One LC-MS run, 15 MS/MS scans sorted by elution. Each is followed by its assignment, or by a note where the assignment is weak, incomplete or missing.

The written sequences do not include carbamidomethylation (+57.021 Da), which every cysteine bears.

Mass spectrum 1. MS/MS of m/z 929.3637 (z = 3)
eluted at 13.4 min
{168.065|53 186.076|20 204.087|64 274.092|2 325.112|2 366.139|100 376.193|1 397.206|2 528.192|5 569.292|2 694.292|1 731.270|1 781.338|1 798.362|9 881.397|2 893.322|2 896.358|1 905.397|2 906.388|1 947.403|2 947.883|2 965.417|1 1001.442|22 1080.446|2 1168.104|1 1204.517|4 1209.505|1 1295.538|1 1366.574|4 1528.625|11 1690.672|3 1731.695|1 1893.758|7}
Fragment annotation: y3 = 397.206 | y5 = 569.292 | HexNAc-2H2O = 168.065 | HexNAc-H2O = 186.076 | HexNAc = 204.087 | HexHexNAc = 366.139 | Hex2HexNAc = 528.192 | Y0 = 798.362 | Y1 = 1001.442 | Y2 = 1204.517 | Y3 = 1366.574 | Y4 = 1528.625 | Y5 = 1690.672
Putative peptide: N(+1987.71)DTASYK
Est. probability: 0.90

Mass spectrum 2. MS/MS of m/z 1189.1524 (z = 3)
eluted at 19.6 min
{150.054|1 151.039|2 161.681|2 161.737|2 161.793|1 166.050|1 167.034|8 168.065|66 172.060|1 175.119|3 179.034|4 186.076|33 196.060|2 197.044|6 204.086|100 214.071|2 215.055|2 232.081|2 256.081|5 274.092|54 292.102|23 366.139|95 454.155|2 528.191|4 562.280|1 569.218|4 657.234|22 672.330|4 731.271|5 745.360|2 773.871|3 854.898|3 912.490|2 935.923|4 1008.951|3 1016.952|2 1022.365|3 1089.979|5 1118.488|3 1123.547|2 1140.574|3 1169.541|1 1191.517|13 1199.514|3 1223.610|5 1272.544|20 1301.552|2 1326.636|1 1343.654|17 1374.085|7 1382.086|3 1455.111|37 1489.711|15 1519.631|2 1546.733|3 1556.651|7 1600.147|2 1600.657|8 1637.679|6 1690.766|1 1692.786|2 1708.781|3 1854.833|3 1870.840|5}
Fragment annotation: y1 = 175.119 | y8 = 912.490 | HexNAc-2H2O = 168.065 | HexNAc-H2O = 186.076 | HexNAc = 204.086 | NeuAc-H2O = 274.092 | NeuAc = 292.102 | HexHexNAc = 366.139 | Hex2HexNAc = 528.191 | HexHexNAcNeuAc = 657.234 | Y1^2+ = 672.330 | Y1+Fuc^2+ = 745.360 | Y2^2+ = 773.871 | Y3^2+ = 854.898 | Y4^2+ = 935.923 | Y5^2+ = 1016.952 | Y0 = 1140.574 | Y1 = 1343.654 | Y1+Fuc = 1489.711 | Y2 = 1546.733 | Y2+Fuc = 1692.786 | Y3 = 1708.781 | Y4 = 1870.840
Putative peptide: NN(+2424.87)HTASILDR
Est. probability: 0.90

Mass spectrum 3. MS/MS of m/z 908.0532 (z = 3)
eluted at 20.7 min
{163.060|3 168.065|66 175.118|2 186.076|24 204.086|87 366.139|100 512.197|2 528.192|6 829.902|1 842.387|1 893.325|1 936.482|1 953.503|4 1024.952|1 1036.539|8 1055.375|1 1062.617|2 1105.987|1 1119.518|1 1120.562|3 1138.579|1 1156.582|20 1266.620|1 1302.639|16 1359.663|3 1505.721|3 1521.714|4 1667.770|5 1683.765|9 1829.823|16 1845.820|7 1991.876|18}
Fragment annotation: nothing assigned
Putative peptide: none found

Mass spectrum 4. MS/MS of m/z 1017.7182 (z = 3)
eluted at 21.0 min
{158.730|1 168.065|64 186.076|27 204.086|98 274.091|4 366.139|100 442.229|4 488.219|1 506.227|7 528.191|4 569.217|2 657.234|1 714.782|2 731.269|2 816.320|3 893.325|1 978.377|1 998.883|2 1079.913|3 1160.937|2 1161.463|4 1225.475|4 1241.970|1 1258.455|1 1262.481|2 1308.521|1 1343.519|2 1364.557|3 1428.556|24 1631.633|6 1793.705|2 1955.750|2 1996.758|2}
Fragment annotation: nothing assigned
Putative peptide: unassigned

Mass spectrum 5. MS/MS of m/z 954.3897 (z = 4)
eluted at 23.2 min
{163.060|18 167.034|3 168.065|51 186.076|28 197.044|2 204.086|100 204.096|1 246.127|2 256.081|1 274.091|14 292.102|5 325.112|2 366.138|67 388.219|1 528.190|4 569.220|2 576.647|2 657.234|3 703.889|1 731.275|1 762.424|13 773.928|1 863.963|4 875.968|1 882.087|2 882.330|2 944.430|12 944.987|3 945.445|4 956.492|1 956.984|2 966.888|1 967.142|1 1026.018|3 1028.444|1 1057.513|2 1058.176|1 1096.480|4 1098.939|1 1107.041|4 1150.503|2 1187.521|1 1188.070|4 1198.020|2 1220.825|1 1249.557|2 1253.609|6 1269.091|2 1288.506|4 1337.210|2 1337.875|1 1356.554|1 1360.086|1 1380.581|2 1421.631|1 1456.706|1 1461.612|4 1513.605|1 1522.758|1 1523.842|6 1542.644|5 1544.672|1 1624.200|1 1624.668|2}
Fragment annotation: nothing assigned
Putative peptide: unassigned

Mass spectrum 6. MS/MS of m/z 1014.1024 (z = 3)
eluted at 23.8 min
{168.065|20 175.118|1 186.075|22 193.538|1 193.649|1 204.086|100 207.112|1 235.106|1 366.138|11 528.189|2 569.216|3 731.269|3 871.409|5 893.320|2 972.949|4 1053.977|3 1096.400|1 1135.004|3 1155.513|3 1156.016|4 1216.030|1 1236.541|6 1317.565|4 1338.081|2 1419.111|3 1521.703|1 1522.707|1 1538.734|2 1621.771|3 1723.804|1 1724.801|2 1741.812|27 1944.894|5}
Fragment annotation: nothing assigned
Putative peptide: no peptide assigned

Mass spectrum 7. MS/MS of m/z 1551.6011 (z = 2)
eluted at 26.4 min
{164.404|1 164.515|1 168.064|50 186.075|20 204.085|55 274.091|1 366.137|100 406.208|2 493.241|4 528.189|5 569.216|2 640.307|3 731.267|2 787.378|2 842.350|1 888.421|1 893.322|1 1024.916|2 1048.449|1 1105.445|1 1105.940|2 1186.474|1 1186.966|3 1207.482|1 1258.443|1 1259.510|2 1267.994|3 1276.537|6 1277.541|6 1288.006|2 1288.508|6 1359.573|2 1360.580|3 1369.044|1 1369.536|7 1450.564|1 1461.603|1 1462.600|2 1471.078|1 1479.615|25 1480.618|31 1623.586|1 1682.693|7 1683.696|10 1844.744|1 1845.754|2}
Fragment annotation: y3 = 406.208 | y4 = 493.241 | y5 = 640.307 | y6 = 787.378 | y7 = 888.421 | y8 = 1048.449 | HexNAc-2H2O = 168.064 | HexNAc-H2O = 186.075 | HexNAc = 204.085 | HexHexNAc = 366.137 | Hex2HexNAc = 528.189 | Y0 = 1276.537 | Y1 = 1479.615 | Y2 = 1682.693 | Y3 = 1844.744 | Y0 iso1 = 1277.541 | Y1 iso1 = 1480.618 | Y2 iso1 = 1683.696 | Y3 iso1 = 1845.754
Putative peptide: NNCTFFSCVK plus an N-glycan of composition HexNAc5Hex5 (+1825.661 Da), site not determined
Est. probability: 0.90

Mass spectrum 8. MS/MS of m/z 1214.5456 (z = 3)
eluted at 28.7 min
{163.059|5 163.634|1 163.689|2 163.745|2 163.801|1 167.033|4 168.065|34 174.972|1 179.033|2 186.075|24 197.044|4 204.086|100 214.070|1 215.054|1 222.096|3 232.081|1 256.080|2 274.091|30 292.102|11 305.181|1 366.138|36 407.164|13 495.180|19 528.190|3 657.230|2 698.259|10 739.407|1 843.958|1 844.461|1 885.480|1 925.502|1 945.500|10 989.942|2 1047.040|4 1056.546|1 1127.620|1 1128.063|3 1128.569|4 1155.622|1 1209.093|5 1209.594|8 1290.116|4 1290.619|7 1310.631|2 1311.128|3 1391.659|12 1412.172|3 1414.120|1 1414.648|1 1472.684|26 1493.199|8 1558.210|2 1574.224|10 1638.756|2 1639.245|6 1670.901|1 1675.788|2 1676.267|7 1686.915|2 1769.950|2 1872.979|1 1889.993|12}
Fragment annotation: y3 = 305.181 | b7 = 739.407 | b9 = 925.502 | b10 = 1056.546 | b11 = 1155.622 | y8-17 = 844.461 | a11 = 1127.620 | HexNAc-2H2O = 168.065 | HexNAc-H2O = 186.075 | HexNAc = 204.086 | NeuAc-H2O = 274.091 | NeuAc = 292.102 | HexHexNAc = 366.138 | Hex2HexNAc = 528.190 | HexHexNAcNeuAc = 657.230 | Y0^2+ = 843.958 | Y1^2+ = 945.500 | Y2^2+ = 1047.040 | Y3^2+ = 1128.063 | Y4^2+ = 1209.093 | Y5^2+ = 1290.116 | Y0 = 1686.915 | Y1 = 1889.993 | Y3^2+ iso1 = 1128.569 | Y4^2+ iso1 = 1209.594 | Y5^2+ iso1 = 1290.619
Putative peptide: VTVRPGESVMVN(+1954.70)ISAK
Est. probability: 0.90

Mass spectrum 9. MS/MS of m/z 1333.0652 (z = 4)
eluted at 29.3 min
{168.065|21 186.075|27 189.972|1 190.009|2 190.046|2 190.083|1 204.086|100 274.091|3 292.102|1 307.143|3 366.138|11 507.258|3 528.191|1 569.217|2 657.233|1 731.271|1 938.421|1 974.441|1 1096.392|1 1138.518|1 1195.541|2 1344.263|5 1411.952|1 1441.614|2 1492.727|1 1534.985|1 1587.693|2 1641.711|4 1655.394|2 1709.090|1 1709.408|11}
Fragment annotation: nothing assigned
Putative peptide: unknown

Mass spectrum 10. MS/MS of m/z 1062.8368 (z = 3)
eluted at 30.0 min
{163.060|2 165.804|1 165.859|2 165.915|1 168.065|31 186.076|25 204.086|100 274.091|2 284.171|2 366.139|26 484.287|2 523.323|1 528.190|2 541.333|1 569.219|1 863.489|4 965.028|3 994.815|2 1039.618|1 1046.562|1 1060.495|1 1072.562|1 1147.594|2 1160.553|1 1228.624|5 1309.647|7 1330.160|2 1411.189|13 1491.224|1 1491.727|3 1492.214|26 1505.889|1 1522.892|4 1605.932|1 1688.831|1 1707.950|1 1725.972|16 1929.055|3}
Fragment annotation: y2 = 284.171 | y4 = 484.287 | b6 = 541.333 | b11 = 1039.618 | b6-18 = 523.323 | HexNAc-2H2O = 168.065 | HexNAc-H2O = 186.076 | HexNAc = 204.086 | HexHexNAc = 366.139 | Hex2HexNAc = 528.190 | Y1^2+ = 863.489 | Y2^2+ = 965.028 | Y0 = 1522.892 | Y1 = 1725.972 | Y2 = 1929.055
Putative peptide: VVTVAALGTN(+1663.61)ISIHK
Est. probability: 0.90

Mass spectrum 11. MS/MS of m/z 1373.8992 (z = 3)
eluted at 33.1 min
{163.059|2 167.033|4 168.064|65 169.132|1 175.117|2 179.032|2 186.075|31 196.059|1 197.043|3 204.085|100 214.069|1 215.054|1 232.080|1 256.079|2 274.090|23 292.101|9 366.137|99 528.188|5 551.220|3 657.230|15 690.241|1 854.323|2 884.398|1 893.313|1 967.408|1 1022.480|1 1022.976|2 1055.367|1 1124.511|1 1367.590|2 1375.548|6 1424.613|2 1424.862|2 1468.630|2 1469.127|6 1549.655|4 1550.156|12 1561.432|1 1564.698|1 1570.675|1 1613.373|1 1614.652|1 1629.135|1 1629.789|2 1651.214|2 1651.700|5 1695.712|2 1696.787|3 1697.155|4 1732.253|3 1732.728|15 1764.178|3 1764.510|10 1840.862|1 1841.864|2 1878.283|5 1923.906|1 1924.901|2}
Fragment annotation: y1 = 175.117 | y4 = 551.220 | y7 = 854.323 | y8 = 967.408 | y14 = 1564.698 | HexNAc-2H2O = 168.064 | HexNAc-H2O = 186.075 | HexNAc = 204.085 | NeuAc-H2O = 274.090 | NeuAc = 292.101 | HexHexNAc = 366.137 | Hex2HexNAc = 528.188 | HexHexNAcNeuAc = 657.230 | Y1^2+ = 1022.480 | Y0 = 1840.862 | Y1^2+ iso1 = 1022.976 | Y0 iso1 = 1841.864
Putative peptide: YLPVN(+2278.81)SSLLTSDCSER
Est. probability: 0.90

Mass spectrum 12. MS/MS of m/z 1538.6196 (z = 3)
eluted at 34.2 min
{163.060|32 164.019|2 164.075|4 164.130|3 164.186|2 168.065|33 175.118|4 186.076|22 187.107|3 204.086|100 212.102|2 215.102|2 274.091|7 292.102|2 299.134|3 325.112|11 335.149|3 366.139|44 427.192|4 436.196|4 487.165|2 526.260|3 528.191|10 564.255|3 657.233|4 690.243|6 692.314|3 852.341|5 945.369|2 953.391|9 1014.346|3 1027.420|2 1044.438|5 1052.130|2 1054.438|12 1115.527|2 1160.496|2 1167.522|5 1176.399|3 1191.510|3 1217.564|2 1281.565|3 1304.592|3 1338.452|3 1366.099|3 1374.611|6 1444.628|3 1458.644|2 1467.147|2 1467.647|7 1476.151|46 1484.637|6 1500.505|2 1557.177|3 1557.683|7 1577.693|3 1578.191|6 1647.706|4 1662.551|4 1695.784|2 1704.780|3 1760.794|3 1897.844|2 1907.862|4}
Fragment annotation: y1 = 175.118 | y2 = 335.149 | y3 = 436.196 | y4 = 564.255 | y5 = 692.314 | y6 = 852.341 | y7 = 953.391 | y8 = 1054.438 | y9 = 1167.522 | y10 = 1281.565 | y11 = 1444.628 | y13 = 1704.780 | y18^2+ = 1115.527 | b2 = 215.102 | b9 = 945.369 | b10 = 1044.438 | b11 = 1191.510 | b12 = 1304.592 | b13 = 1467.647 | b10-17 = 1027.420 | a2 = 187.107 | HexNAc-2H2O = 168.065 | HexNAc-H2O = 186.076 | HexNAc = 204.086 | HexHexNAc = 366.139 | Hex2HexNAc = 528.191 | Y2^3+ = 1052.130 | Y0^2+ = 1374.611 | Y1^2+ = 1476.151 | Y2^2+ = 1577.693 | internal PN = 212.102 | internal PNS = 299.134 | internal PNSQ = 427.192 | internal PNSQV = 526.260 | Y2^2+ iso1 = 1578.191
Putative peptide: DVGSCPNSQVFLYNLTTCQQTCR, glycosylated (about 1865 Da of glycan, composition uncertain), taking the precursor as the M+1 isotope peak
Est. probability: 0.90

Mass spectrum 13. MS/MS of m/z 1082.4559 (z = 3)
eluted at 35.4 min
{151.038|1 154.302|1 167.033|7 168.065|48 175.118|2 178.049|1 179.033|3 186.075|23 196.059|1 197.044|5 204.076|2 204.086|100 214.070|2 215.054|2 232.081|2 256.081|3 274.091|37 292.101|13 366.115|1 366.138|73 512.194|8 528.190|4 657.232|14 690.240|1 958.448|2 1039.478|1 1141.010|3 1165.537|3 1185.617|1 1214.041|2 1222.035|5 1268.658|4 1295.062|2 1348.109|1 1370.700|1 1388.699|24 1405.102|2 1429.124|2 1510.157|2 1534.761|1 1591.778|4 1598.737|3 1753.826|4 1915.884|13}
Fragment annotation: nothing assigned
Putative peptide: unidentified

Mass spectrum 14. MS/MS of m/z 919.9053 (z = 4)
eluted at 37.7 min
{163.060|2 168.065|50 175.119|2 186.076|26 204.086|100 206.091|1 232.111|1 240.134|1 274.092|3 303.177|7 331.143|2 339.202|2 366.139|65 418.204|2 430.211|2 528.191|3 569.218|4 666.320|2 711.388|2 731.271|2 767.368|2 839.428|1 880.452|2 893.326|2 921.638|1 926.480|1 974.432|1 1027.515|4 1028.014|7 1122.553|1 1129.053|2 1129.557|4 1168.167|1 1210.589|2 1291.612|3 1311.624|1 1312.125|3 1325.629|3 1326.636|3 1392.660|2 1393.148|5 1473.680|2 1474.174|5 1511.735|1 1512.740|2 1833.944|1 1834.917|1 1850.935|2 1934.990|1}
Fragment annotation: y1 = 175.119 | y3 = 303.177 | y4 = 418.204 | y6 = 666.320 | y7 = 767.368 | y8 = 880.452 | y11 = 1122.553 | b3 = 331.143 | b4 = 430.211 | b7-18 = 711.388 | HexNAc-2H2O = 168.065 | HexNAc-H2O = 186.076 | HexNAc = 204.086 | HexHexNAc = 366.139 | Hex2HexNAc = 528.191 | Y1^2+ = 1027.515 | Y2^2+ = 1129.053 | Y0 = 1850.935 | Y1^2+ iso1 = 1028.014 | Y2^2+ iso1 = 1129.557
Putative peptide: GLCVLSVGAN(+1825.66)LTTFDGAR
Est. probability: 0.90

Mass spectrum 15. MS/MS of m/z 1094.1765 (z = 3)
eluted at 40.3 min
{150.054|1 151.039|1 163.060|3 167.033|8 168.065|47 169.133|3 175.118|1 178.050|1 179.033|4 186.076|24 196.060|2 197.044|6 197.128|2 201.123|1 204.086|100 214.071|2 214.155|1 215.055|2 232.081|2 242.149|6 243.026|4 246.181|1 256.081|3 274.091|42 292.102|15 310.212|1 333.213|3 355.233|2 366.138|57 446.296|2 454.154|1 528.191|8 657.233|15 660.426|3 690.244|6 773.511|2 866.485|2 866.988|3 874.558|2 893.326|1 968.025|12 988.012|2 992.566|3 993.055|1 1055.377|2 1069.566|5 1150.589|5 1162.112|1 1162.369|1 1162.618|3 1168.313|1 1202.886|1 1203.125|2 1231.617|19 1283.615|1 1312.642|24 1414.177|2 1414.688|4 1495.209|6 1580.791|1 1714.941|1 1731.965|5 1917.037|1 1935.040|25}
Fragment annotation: y2 = 246.181 | y3 = 333.213 | y4 = 446.296 | y6 = 660.426 | y7 = 773.511 | y8 = 874.558 | b2 = 242.149 | b3 = 355.233 | a2 = 214.155 | HexNAc-2H2O = 168.065 | HexNAc-H2O = 186.076 | HexNAc = 204.086 | NeuAc-H2O = 274.091 | NeuAc = 292.102 | HexHexNAc = 366.138 | Hex2HexNAc = 528.191 | HexHexNAcNeuAc = 657.233 | Y0^2+ = 866.485 | Y1^2+ = 968.025 | Y2^2+ = 1069.566 | Y3^2+ = 1150.589 | Y4^2+ = 1231.617 | Y5^2+ = 1312.642 | Y0 = 1731.965 | Y1 = 1935.040 | internal LS = 201.123 | Y0^2+ iso1 = 866.988
Putative peptide: LQLSNGN(+1548.54)MTLTLLSVK
Est. probability: 0.90

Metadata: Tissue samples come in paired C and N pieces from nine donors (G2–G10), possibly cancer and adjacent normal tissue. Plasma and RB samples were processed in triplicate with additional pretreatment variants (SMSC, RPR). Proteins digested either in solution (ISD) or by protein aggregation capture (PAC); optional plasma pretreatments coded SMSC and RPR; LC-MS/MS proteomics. Protein cleavage by trypsin. Fragmentation method: HCD.